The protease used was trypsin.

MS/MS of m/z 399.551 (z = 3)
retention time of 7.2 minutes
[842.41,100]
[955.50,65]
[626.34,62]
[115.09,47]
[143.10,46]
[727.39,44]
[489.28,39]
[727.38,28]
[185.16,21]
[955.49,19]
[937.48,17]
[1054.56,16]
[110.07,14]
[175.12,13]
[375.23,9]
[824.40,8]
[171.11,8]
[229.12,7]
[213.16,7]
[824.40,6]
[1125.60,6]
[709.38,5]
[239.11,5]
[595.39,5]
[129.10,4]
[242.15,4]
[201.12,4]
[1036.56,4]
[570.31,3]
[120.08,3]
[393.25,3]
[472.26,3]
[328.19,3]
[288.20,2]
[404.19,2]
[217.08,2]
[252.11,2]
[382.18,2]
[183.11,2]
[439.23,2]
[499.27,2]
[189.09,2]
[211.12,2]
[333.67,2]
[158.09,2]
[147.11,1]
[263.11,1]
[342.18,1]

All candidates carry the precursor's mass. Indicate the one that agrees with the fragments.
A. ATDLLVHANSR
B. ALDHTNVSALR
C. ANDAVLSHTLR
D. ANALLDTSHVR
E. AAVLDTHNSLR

Option: E; peptide: AAVLDTHNSLR.

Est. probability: 99%
Annotated peaks: 175.12 is y1 +R, 288.20 is y2 +L, 375.23 is y3 +S, 489.28 is y4 +N, 626.34 is y5 +H, 727.38 is y6 +T, 842.41 is y7 +D, 955.49 is y8 +L, 1054.56 is y9 +V, 1125.60 is y10 +A, 242.15 is b3 +AAV, 158.09 is y1-NH3, 472.26 is y4-NH3, 709.38 is y6-H2O, 824.40 is y7-H2O, 937.48 is y8-H2O, 1036.56 is y9-H2O, 115.09 is a2, 171.11 is int. AV, 183.11 is int. SL-H2O, 185.16 is int. VL-CO, 189.09 is int. DT-CO, 201.12 is int. SL, 211.12 is int. TH-CO, 213.16 is int. VL, 217.08 is int. DT, 229.12 is int. LD, 239.11 is int. TH, 252.11 is int. HN, 328.19 is int. VLD, 110.07 is H immonium